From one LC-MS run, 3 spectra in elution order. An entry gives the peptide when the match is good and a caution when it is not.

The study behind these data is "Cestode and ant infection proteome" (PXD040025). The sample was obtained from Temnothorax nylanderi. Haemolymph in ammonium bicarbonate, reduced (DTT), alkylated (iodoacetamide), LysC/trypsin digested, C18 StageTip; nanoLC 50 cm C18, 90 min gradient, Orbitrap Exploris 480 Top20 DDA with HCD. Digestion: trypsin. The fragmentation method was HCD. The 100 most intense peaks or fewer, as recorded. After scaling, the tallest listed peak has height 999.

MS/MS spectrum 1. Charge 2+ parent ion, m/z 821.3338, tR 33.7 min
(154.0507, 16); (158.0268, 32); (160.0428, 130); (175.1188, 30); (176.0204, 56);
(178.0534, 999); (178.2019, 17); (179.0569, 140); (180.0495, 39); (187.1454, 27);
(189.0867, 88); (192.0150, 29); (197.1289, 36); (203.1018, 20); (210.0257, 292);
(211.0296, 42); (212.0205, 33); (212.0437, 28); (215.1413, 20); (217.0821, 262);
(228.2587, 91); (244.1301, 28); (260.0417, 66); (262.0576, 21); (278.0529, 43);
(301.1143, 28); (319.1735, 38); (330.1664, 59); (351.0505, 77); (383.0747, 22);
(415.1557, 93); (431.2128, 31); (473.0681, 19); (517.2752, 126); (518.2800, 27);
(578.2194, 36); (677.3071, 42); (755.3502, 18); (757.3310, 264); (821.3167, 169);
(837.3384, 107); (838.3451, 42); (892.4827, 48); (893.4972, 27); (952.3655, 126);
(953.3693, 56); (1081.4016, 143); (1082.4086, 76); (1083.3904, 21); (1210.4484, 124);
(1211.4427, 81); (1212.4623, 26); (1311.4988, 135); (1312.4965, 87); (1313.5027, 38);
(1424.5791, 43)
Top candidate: SELTEEDC[Carbamidomethyl]C[Carbamidomethyl]PTGSR with an M+1 precursor, probability 0.99
Modified residues: carbamidomethylation on C8 and carbamidomethylation on C9
Share of listed intensity explained: 37%
Ion assignments: 175.1188 y1+, 189.0867 a2+, 217.0821 b2+, 319.1735 y3+, 330.1664 b3+, 431.2128 b4+, 517.2752 y5+, 518.2800 y5+ isotope, 677.3071 y6+, 837.3384 y7+, 838.3451 y7+ isotope, 952.3655 y8+, 953.3693 y8+ isotope, 1081.4016 y9+, 1082.4086 y9+ isotope, 1210.4484 y10+, 1211.4427 y10+ isotope, 1311.4988 y11+, 1312.4965 y11+ isotope, 1313.5027 y11+ 2nd isotope, 1424.5791 y12+

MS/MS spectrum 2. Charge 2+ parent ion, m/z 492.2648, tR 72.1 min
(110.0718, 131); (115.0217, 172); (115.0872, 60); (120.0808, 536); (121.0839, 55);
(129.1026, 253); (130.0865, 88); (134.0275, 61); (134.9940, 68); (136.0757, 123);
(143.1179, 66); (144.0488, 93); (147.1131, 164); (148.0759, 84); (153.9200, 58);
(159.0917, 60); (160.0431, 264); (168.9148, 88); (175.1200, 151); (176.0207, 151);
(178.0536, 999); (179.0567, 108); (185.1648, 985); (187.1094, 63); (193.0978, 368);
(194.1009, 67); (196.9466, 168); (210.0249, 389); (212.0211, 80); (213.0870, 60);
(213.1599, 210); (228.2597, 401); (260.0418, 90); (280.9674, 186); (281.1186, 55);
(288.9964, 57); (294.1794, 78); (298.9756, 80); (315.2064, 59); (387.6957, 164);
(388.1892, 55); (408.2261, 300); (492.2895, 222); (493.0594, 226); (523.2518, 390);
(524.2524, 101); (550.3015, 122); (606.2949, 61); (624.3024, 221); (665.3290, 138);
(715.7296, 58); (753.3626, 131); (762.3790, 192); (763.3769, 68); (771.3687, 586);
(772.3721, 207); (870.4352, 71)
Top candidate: LVFTN[Deamidated]GGFK, probability 0.99
Modified residues: deamidation on N5
Share of listed intensity explained: 42%
Ion assignments: 120.0808 immonium F, 121.0839 immonium F isotope, 129.1026 y1-H2O+, 130.0865 y1-NH3+, 147.1131 y1+, 185.1648 a2+, 213.1599 b2+, 294.1794 y2+, 408.2261 y4+, 523.2518 y5+, 524.2524 y5+ isotope, 606.2949 y6-H2O+, 624.3024 y6+, 753.3626 y7-H2O+, 771.3687 y7+, 772.3721 y7+ isotope, 870.4352 y8+

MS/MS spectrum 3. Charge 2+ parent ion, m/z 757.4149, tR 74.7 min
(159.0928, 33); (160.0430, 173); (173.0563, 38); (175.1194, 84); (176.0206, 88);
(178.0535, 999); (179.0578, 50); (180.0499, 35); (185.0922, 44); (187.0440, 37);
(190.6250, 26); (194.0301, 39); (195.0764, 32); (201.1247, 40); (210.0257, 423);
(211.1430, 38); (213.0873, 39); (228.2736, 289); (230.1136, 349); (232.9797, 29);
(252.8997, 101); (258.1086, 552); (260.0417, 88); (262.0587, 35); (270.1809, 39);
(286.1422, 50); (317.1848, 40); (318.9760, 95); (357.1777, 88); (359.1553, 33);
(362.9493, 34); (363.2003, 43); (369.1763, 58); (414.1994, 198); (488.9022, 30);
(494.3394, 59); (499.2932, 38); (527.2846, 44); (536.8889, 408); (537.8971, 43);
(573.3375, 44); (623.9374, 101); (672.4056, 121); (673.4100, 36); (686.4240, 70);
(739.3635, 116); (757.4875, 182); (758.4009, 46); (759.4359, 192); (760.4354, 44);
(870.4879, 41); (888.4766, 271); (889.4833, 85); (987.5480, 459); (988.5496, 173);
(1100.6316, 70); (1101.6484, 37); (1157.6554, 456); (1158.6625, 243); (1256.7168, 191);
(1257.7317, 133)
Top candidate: [Carbamidomethyl]-AEVGIVESPVITSR, probability 0.55; AE[Carbamidomethyl]VGIVESPVITSR, probability 0.15; none of these, probability 0.30
Ion assignments, taking the likeliest candidate: 175.1194 y1+, 185.0922 int(SP), 230.1136 a2+, 258.1086 b2+, 270.1809 int(VGI), 286.1422 int(EVG), 357.1777 b3+, 363.2003 y3+, 414.1994 b4+, 527.2846 b5+, 672.4056 y6+, 673.4100 y6+ isotope, 759.4359 y7+, 760.4354 y7+ isotope, 888.4766 y8+, 889.4833 y8+ isotope, 987.5480 y9+, 988.5496 y9+ isotope, 1100.6316 y10+, 1157.6554 y11+, 1158.6625 y11+ isotope, 1256.7168 y12+